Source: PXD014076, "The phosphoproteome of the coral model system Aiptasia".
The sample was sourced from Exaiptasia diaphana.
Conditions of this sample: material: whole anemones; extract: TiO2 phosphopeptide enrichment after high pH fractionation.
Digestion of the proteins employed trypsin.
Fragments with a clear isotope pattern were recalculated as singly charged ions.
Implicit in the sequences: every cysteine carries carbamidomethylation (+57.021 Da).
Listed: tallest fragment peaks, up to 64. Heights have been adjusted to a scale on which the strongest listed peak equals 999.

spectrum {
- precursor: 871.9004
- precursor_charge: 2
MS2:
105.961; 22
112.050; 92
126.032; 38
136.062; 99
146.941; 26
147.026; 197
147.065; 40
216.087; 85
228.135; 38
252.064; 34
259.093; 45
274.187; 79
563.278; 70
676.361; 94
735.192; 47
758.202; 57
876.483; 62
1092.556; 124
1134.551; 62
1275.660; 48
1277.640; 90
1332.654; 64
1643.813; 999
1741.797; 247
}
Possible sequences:
#1 VQS(ph)AGQSESILSSDVR - 90%
Elemental formula: C67H116N21O31P | Theoretical neutral mass: 1741.7884 Da | Precursor error: -1.2 ppm | Share of listed intensity explained: 20% | Cleavages seen: 7 of 15 | Protein match: Dynein heavy chain 3, axonemal-like (A0A913YQ36) | Organism: Exaiptasia diaphana | Neutral mass: 1741.786 Da
Interpreted peaks:
| m/z | ion |
|---|---|
| 228.14 | b2 |
| 274.19 | y2 |
| 563.28 | y5 |
| 676.36 | y6 |
| 876.48 | y8 |
| 1092.56 | y10 |
| 1277.64 | y12 |